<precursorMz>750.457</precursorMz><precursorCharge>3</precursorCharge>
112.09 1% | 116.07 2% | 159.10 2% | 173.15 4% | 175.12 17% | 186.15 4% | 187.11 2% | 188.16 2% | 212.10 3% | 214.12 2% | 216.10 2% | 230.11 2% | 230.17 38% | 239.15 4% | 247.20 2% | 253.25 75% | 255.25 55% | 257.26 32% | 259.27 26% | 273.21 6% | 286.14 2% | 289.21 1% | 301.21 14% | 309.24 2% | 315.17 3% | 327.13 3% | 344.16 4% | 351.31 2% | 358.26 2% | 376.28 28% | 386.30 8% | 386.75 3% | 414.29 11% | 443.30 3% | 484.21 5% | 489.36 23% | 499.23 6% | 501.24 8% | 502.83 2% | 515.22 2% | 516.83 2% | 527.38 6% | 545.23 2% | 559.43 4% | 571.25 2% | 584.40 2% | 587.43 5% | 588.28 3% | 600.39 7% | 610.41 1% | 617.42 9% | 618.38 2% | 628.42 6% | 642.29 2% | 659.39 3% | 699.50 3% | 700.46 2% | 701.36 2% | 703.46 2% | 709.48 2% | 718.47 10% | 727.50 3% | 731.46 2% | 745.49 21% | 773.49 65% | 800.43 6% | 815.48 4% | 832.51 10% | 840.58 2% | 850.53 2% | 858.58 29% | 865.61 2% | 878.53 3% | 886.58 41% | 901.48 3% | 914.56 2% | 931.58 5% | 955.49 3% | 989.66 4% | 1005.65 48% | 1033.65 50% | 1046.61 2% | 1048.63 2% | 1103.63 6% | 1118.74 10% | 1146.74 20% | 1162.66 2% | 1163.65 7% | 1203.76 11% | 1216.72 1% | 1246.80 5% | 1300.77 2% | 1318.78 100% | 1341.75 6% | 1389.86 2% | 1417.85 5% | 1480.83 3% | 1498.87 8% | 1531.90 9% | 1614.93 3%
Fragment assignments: 376.28 y1+, 489.36 y2+, 617.42 y3+, 718.47 y4+, 832.51 y5+, 931.58 y6+, 1046.61 y7+, 1103.63 y8+, 1216.72 y9+, 587.43 b1+, 773.49 b3+, 886.58 b4+, 1033.65 b5+, 1146.74 b6+, 1203.76 b7+, 1318.78 b8+, 1417.85 b9+, 1531.90 b10+, 358.26 y1-H2O+, 600.39 y3-NH3+, 700.46 y4-H2O+, 815.48 y5-NH3+, 914.56 y6-NH3+, 1300.77 b8-H2O+, 1614.93 b11-H2O+, 559.43 a1+, 745.49 a3+, 858.58 a4+, 1005.65 a5+, 1118.74 a6+, 1389.86 a9+, 212.10 int(TQ-H2O), 214.12 int(VN), 216.10 int(NT), 230.11 int(TQ), 286.14 int(LGD), 315.17 int(VNT), 344.16 int(NTQ), 230.17 tag ion
Match: [TMT6plex]-K[TMT6plex]GELFLGDVNTQLK[TMT6plex]
Estimated confidence: 0.99
PTMs: a TMT 6/10/11-plex tag on the N-terminus, a TMT 6/10/11-plex tag on K1 and a TMT 6/10/11-plex tag on K14
Elemental formula: C94[13C]12H176N21[15N]3O28
Calculated mass: 2248.3400 Da
Bonds covered: 12 of 13

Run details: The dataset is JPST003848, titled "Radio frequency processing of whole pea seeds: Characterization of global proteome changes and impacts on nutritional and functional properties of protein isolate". In terms of species, the sample is from Lathyrus oleraceus subsp. oleraceus. Recorded for this sample: material: seed protein isolate. Proteins were proteolysed with trypsin. Instrument: Q Exactive.